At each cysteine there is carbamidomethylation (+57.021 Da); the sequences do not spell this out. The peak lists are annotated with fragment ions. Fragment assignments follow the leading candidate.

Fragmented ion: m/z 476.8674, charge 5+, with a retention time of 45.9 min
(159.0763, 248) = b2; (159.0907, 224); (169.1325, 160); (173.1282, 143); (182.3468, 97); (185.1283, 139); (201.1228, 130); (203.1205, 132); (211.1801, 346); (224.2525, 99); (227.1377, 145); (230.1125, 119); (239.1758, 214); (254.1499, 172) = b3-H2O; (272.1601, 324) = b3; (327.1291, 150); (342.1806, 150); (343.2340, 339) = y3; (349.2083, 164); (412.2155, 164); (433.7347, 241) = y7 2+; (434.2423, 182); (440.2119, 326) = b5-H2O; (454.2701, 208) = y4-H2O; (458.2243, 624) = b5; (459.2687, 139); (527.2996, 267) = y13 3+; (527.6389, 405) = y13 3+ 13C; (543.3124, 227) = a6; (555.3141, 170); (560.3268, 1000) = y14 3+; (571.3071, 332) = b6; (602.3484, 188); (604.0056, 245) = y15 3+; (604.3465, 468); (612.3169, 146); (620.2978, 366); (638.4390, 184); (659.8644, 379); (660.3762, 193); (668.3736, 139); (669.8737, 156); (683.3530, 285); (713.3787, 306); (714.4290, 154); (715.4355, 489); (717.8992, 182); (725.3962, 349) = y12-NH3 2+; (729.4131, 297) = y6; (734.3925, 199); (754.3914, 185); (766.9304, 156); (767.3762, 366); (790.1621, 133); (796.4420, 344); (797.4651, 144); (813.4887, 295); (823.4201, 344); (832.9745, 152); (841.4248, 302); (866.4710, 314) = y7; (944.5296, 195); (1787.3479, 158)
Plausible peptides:
* TGLADLMVLRPSIFHEKEPVK - highly likely, 90%
Precursor mass error: +0.9 ppm; Backbone bonds with an ion: 9 of 20; Protein: Glucose-signaling factor 2 (GSF2, Q04697); Protein's organism: Saccharomyces cerevisiae

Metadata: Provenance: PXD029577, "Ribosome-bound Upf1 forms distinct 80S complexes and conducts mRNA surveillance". The specimen is from Saccharomyces cerevisiae. Conditions of this sample: method: Orbitrap Fusion Lumos, C-terminal FLAG tag dataset. The digest was prepared with trypsin.